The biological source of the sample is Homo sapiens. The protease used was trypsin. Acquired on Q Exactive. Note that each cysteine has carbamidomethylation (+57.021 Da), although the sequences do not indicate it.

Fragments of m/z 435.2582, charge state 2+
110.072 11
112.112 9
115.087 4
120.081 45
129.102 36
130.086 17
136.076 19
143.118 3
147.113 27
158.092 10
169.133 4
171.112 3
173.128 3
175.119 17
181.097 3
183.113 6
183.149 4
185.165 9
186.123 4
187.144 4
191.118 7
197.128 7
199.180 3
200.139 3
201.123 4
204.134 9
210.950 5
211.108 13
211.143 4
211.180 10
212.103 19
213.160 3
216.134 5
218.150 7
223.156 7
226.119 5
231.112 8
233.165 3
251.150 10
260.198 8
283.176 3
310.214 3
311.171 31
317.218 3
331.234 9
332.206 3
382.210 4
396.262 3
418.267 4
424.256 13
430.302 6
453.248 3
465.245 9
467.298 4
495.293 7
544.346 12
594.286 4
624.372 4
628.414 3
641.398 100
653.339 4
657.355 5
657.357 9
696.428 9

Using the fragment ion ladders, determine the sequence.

In neutral form, the 2+ precursor at m/z 435.2582 has a mass of 868.502 Da.

y series, read from the C-terminus, beginning at water plus a proton (19.018):
y1 147.113: +128.095 = K
y2 218.150: +71.037 = A
y3 331.234: +113.084 = L/I
y4 430.302: +99.068 = V
y5 544.346: +114.044 = N
y6 641.398: +97.052 = P
Mass difference, last y ion to MH+: 228.11 = a gap that fits D + L/I, or E + V, or M + P (order open)

From these steps alone: (228.11 Da)PNVLAK. Any L could be I.

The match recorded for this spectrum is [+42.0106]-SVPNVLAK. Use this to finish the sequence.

228.11 Da is [+42.0106]-SV, whose residues add up to 228.111.
Whole peptide: calculated 868.502 Da, measured 868.502.

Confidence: very strong
Explained peaks: y6 = 641.398 | y1-H2O = 129.102 | int VPN = 311.171 | y1 = 147.113 | y1-NH3 = 130.086 | b2-H2O = 211.108 | int PNVL = 424.256 | y5 = 544.346 | y3 = 331.234 | y2 = 218.150 | int PNVLA = 495.293 | y4 = 430.302 | y6-NH3 = 624.372 | a2 = 201.123 | y2-H2O = 200.139